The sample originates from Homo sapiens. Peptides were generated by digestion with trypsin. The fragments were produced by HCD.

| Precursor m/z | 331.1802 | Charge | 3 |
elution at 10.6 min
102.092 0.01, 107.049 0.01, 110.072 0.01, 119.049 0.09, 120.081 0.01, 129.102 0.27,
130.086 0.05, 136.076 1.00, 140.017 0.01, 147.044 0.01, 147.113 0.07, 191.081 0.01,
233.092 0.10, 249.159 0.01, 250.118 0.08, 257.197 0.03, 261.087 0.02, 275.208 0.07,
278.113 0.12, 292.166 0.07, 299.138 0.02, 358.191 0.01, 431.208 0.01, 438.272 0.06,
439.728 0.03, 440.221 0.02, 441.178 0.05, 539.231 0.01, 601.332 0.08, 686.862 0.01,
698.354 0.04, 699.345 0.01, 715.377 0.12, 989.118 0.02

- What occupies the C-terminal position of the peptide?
  Residue: lysine (K).

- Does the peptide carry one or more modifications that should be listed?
  No reportable modification.

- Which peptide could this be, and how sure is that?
  IYNYYKK
How sure: firm, 99%
Other possibilities: -

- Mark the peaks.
  147.113 -> y1; 275.208 -> y2; 438.272 -> y3; 601.332 -> y4; 715.377 -> y5; 358.191 -> y5²⁺; 439.728 -> y6²⁺; 129.102 -> y1-H2O; 130.086 -> y1-NH3; 257.197 -> y2-H2O; 698.354 -> y5-NH3; 431.208 -> y6-NH3²⁺; 249.159 -> a2; 250.118 -> internal YN-CO; 278.113 -> internal YN; 292.166 -> internal YK; 441.178 -> internal YNY; 136.076 -> Y immonium

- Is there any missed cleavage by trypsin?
  It contains 1, located after K6.

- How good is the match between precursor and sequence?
  The calculated m/z is 331.1798, so the error is +1.3 ppm.

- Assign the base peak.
  At m/z 136.076 the ion is Y immonium, which denotes the immonium ion of tyrosine.

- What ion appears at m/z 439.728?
  Ion: y6²⁺. m/z: 439.728. Corresponds to the last 6 residues (YNYYKK), charge 2+.